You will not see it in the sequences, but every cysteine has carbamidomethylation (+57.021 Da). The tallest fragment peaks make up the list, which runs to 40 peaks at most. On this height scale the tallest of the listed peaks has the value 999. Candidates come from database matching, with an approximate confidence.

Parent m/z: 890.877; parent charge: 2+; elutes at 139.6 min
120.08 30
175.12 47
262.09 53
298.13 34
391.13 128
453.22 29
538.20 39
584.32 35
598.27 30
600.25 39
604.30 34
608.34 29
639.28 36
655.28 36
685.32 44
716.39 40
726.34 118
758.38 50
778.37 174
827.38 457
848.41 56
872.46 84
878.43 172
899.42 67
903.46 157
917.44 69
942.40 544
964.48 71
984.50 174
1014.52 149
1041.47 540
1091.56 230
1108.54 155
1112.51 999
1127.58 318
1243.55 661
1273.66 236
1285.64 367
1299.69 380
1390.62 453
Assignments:
* 1112.51 = y10
* 1243.55 = y11
* 942.40 = y8
* 1041.47 = y9
* 827.38 = y7
* 1390.62 = y12
* 391.13 = b3
* 262.09 = b2
* 175.12 = y1
* 538.20 = b4
* 120.08 = Imm-F
* 453.22 = y3
Possible peptides:
* M(ox)NEFMAVDTSGEFMR (confident, 99%)
Chemical formula: C74H113N19O26S3
Theoretical neutral mass: 1779.7266 Da
Intensity explained: 54%
Backbone bonds with an ion: 9 of 14
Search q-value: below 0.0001
Order not shown by the fragments: M1-N2, T9-E12, F13-M14

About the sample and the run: The study's record names Homo sapiens and Toxoplasma gondii RH. The digestion used trypsin. MS/MS acquired on Q Exactive HF.